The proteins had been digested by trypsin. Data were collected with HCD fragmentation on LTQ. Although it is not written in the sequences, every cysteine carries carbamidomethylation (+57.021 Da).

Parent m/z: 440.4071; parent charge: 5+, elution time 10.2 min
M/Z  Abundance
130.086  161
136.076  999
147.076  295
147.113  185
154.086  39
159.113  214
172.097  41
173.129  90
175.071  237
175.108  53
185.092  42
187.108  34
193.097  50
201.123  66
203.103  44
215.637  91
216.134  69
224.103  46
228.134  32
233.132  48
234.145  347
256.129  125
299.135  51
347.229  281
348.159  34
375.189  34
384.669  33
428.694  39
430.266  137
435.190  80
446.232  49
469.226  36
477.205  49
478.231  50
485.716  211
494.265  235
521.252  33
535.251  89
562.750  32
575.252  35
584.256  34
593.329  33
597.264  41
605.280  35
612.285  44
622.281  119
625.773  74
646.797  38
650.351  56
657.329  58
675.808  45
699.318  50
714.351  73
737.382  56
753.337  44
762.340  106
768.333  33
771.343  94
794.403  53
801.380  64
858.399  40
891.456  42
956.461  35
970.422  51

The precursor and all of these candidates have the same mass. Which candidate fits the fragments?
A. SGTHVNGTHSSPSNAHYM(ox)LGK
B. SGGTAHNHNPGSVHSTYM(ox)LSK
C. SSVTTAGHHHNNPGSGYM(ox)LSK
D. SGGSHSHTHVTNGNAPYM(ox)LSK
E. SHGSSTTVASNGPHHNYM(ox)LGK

The peptide is SSVTTAGHHHNNPGSGYM(ox)LSK (C). Matched b and y ions: 2 for A, 7 for B, 15 for C, 6 for D and 2 for E.

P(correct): 0.99
Marked peaks: immonium Y 136.076 | y2 234.145 | a2 147.076 | y3 347.229 | b2 175.071 | y4 494.265 | int(SV-CO) 159.113 | y1 147.113 | y1-NH3 130.086 | y4-CH4SO 430.266 | b3-H2O 256.129 | b12 2+ 622.281 | b16-H2O 2+ 762.340 | b16 2+ 771.343 | int(VT-CO) 173.129 | y10 2+ 535.251 | y6 714.351 | y2-H2O 216.134 | int(VT) 201.123 | y7 801.380 | y5 657.329 | y6-CH4SO 650.351 | y7-CH4SO 737.382 | y8-CH4SO 794.403 | int(TT-CO) 175.108 | int(PGSG) 299.135 | y9 2+ 478.231 | b14 2+ 699.318 | y9-CH4SO 2+ 446.232 | int(TT) 203.103 | y9-CH4SO 891.456 | int(TT-H2O) 185.092 | y8 858.399 | y9-H2O 2+ 469.226 | int(SV) 187.108 | int(M(ox)LS) 348.159 | b4 375.189 | y5-CH4SO 593.329